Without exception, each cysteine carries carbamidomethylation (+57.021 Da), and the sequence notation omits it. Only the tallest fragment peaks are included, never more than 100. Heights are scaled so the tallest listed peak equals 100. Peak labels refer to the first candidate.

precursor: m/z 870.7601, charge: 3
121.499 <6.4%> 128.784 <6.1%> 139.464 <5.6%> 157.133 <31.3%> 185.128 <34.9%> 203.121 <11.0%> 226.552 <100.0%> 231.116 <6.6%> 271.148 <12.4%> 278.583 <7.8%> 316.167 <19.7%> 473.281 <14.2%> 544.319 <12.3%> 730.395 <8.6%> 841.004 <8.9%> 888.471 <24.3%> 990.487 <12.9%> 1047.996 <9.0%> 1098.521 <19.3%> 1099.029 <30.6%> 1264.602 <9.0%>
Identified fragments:
473.281  y4
544.319  y5
730.395  y6
888.471  y8
1264.602  y11
990.487  y19++
1047.996  y20++
1098.521  y21++
185.128  b2
316.167  b3
157.133  a2
203.121  internal-MV-CO
231.116  internal-MV
1099.029  y21++ iso1
Ranked matches:
- AIMVTDTGGLGDKSFNDGTWAGIQR: good
Modified residues: none
Elemental formula: C112H176N32O38S
Monoisotopic mass: 2609.2544 Da
Precursor error: +1.6 ppm
Taxon: Fervidobacterium changbaicum

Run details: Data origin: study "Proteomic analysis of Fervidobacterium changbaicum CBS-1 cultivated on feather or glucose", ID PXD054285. This sample is of Fervidobacterium changbaicum origin. Recorded for this sample: strain: CBS-1; genome: CP026721. The proteins underwent trypsin digestion. The experiment used Orbitrap Exploris 480 as its mass spectrometer.